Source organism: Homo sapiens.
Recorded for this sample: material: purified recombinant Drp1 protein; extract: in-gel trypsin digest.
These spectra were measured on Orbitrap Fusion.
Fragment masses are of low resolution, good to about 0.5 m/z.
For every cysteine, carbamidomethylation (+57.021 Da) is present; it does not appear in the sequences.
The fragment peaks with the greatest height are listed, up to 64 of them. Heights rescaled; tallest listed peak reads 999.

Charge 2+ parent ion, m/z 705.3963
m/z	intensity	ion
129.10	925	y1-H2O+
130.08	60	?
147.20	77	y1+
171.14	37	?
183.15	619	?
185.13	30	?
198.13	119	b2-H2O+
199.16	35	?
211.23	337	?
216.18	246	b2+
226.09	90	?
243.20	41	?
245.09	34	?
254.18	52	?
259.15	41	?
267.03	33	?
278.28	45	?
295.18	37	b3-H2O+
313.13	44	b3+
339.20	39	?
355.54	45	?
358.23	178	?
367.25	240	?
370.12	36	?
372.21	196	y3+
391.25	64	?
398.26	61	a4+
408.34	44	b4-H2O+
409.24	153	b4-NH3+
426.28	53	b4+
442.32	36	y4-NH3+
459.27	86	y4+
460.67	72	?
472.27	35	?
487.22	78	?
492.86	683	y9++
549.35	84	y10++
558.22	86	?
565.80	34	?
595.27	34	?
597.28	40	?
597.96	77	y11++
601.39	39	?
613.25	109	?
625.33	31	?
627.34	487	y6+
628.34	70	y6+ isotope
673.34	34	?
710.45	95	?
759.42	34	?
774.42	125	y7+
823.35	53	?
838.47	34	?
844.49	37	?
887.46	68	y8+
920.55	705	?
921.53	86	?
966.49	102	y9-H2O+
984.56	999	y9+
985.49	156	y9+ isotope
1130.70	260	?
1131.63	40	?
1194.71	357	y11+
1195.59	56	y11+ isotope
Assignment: SKPIPIM(ox)PASPQK
Posterior probability: 0.99
Alternative assignments: none found
Molecular formula: C63H108N16O18S
Theoretical neutral mass: 1408.7748 Da
Protein's organism: Homo sapiens
Measured neutral mass: 1408.778 Da
Residues whose order the peaks leave open: S1-K2, P8-A9, P11-Q12